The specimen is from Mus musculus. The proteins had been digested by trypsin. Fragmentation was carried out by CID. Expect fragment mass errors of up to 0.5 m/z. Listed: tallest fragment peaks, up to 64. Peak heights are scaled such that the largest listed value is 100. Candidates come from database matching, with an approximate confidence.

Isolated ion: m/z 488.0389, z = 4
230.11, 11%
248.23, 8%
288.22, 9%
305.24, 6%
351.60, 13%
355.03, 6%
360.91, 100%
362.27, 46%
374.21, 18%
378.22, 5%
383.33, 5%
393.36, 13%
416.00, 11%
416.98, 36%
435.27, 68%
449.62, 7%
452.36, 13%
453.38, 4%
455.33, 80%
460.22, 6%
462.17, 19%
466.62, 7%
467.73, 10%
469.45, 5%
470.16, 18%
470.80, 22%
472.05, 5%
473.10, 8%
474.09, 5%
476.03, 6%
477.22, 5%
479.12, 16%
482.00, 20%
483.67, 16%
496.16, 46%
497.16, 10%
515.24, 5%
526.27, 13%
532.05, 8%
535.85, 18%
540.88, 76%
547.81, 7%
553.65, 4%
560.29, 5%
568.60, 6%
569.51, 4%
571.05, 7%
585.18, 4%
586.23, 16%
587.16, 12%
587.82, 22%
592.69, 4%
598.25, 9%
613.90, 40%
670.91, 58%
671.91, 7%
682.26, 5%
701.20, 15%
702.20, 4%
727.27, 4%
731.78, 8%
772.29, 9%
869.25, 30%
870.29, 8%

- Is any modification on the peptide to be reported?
  Yes, report a TMT 6/10/11-plex tag on the N-terminus and a TMT 6/10/11-plex tag on K5.

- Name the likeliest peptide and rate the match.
  [+229.1629]-EHINK[+229.1629]PADVIQAR, 99%

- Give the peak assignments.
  {"455.33": "b8+++", "540.88": "b5++", "435.27": "y8++", "670.91": "y10++", "362.27": "b4++", "496.16": "b2", "613.90": "y9++", "416.98": "b7+++", "869.25": "y8", "374.21": "y3", "470.16": "y4-NH3", "483.67": "precursor-H2O++++", "586.23": "y5", "701.20": "y6", "351.60": "y6++", "393.36": "b6+++", "497.16": "b2 iso1", "772.29": "y7", "731.78": "b9++", "870.29": "y8 iso1", "682.26": "b8++", "727.27": "y11++", "702.20": "y6 iso1"}

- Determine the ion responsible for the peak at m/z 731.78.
  m/z 731.78 is identified as b9++, representing the first 9 residues (EHINKPADV), charge 2+.

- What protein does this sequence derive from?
  DnaJ homolog subfamily C member 16 (Dnajc16, Q80TN4), residues 329 to 341.

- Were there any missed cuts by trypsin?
  None were missed.

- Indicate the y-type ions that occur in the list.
  y3, y5, y6, y7, y8, y9, y10 and y11.